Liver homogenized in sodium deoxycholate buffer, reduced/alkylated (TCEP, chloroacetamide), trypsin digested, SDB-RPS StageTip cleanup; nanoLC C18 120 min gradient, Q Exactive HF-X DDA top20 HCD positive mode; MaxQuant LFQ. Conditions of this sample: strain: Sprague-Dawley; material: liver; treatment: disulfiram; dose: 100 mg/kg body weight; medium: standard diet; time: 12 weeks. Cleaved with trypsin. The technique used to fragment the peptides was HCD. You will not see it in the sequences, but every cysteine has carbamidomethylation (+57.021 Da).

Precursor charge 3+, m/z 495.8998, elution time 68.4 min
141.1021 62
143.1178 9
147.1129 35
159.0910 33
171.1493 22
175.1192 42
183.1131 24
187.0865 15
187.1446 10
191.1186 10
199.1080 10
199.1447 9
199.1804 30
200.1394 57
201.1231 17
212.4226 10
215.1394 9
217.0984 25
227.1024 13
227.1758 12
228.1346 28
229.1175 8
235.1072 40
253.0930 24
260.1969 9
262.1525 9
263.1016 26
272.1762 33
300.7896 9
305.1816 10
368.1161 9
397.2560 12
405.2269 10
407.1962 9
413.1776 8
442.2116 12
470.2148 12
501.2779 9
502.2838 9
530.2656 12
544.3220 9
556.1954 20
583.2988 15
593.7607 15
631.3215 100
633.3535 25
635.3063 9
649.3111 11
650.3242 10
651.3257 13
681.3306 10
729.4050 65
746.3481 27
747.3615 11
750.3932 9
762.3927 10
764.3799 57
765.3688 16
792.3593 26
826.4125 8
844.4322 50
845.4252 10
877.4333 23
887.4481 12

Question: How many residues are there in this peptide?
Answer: Number of residues: 12.

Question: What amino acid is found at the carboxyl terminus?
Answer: The residue is arginine (R).

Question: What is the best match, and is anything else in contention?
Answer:
1) LWSTDHDPEMVR (99%)

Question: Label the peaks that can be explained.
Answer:
m/z 631.3215: y5
m/z 175.1192: y1
m/z 272.1762: a2
m/z 159.0910: immonium W
m/z 746.3481: y6
m/z 593.7607: y10++
m/z 442.2116: y7++
m/z 405.2269: y3